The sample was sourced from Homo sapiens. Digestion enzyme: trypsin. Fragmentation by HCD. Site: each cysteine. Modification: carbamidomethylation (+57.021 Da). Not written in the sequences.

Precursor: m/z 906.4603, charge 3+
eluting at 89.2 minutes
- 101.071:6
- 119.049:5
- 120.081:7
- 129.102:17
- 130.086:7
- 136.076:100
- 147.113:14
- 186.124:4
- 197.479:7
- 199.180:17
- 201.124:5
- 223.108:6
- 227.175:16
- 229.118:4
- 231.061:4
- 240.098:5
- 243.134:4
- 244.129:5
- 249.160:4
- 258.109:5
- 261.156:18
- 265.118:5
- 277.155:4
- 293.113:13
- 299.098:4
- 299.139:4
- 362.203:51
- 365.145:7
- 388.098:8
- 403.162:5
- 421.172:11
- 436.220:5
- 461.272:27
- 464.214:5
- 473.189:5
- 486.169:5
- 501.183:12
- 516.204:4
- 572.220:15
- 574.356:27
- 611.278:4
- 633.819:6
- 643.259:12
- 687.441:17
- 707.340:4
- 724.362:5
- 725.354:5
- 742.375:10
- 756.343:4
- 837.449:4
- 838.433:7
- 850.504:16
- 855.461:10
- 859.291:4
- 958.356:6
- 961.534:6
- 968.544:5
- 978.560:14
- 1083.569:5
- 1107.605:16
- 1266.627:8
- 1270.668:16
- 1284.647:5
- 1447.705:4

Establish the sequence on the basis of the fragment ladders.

Taking the precursor at m/z 906.4603 with its charge of 3+, we get a neutral mass of 2716.359 Da.

y ladder, read from the C-terminal end, beginning with water plus a proton (19.018):
y1 147.113: +128.095 = K
y2 261.156: +114.043 = N
y3 362.203: +101.047 = T
y4 461.272: +99.069 = V
y5 574.356: +113.084 = L/I
y6 687.441: +113.085 = L/I
y7 850.504: +163.063 = Y
y8 978.560: +128.056 = Q
y9 1107.605: +129.045 = E
y10 1270.668: +163.063 = Y
Mass difference, last y ion to MH+: 1446.70 = an unresolved gap

b ions in order from the N-terminus, measured from a proton (1.007):
b2 227.175: +226.168 = tentatively L/I + L/I
b? 742.375: +515.200 = an unresolved gap
b? 855.461: +113.086 = L/I
b? 968.544: +113.083 = L/I
b? 1083.569: +115.025 = D
b? 1284.647: +201.078 = a gap consistent with N + S
b? 1447.705: +163.058 = Y

That gives <gap 226.168><gap 515.200>LLD<gap 201.078>YYEQYLLVTNK; these steps do not settle the rest. Mass does not tell L from I, so L stands for either.

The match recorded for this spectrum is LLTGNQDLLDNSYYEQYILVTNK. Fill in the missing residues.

226.168 = LL (calculated 226.168)
515.200 = TGNQD (calculated 515.198)
201.078 = NS (calculated 201.075)
Total: 2716.360 Da calculated, 2716.359 Da from the precursor.

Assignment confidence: very high
Assigned peaks: {"immonium Q": 101.071, "y1-H2O": 129.102, "y1-NH3": 130.086, "immonium Y": 136.076, "y1": 147.113, "a2": 199.180, "internal-VT": 201.124, "b2": 227.175, "internal-DL": 229.118, "internal-EQ-H2O": 240.098, "y2-NH3": 244.129, "internal-YI-CO": 249.160, "internal-EQ": 258.109, "y2": 261.156, "internal-YE-CO": 265.118, "internal-YI": 277.155, "internal-YE": 293.113, "y3": 362.203, "internal-NSY": 365.145, "internal-YEQ-H2O": 403.162, "internal-YEQ": 421.172, "y4": 461.272, "y5": 574.356, "y6": 687.441, "b7-H2O": 724.362, "b7-NH3": 725.354, "b7": 742.375, "b8-H2O": 837.449, "b8-NH3": 838.433, "y7": 850.504, "b8": 855.461, "y8-NH3": 961.534, "b9": 968.544, "y8": 978.560, "b10": 1083.569, "y9": 1107.605, "b12-H2O": 1266.627, "y10": 1270.668, "b12": 1284.647, "b13": 1447.705}